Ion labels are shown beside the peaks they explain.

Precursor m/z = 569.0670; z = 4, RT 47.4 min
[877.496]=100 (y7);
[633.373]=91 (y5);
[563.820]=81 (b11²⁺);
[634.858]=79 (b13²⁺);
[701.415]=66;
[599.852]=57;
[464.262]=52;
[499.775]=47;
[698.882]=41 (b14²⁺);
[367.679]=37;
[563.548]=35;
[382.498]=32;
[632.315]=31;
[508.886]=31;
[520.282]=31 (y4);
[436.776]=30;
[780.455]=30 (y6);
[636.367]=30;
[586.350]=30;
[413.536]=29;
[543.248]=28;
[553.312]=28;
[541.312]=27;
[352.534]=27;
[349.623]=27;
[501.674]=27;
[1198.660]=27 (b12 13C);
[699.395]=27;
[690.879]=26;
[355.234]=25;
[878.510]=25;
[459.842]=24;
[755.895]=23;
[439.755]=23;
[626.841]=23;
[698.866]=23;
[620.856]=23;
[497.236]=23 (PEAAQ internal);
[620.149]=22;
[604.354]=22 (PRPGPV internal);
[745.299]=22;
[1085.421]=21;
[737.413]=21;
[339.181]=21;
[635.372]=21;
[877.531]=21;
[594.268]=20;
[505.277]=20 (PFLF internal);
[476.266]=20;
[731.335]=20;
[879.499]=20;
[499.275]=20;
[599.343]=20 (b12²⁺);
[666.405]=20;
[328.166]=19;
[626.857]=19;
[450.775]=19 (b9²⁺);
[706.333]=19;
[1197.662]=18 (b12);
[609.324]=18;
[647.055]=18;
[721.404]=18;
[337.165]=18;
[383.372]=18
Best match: KAPPRPGPVPEAAQPFLFTPR
ID confidence: 0.90
Theoretical neutral mass: 2272.2481 Da; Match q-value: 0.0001; Measured neutral mass: 2272.239 Da; Residues the ladder does not order: K1-V9, P10-E11, F18-R21

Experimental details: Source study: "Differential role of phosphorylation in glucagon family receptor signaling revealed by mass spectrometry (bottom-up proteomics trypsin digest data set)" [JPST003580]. This one is from Homo sapiens. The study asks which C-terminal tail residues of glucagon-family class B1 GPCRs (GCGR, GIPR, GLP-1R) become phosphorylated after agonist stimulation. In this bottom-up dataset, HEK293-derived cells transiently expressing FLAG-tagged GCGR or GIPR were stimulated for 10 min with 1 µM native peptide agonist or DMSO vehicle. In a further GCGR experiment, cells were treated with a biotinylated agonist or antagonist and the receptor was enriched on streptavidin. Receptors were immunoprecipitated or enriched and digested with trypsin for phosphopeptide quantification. Sample details: strain: FreeStyle 293-F; material: cells; treatment: glucagon (1-29); dose: 1 µM; time: 10 min. The proteins were cleaved with trypsin.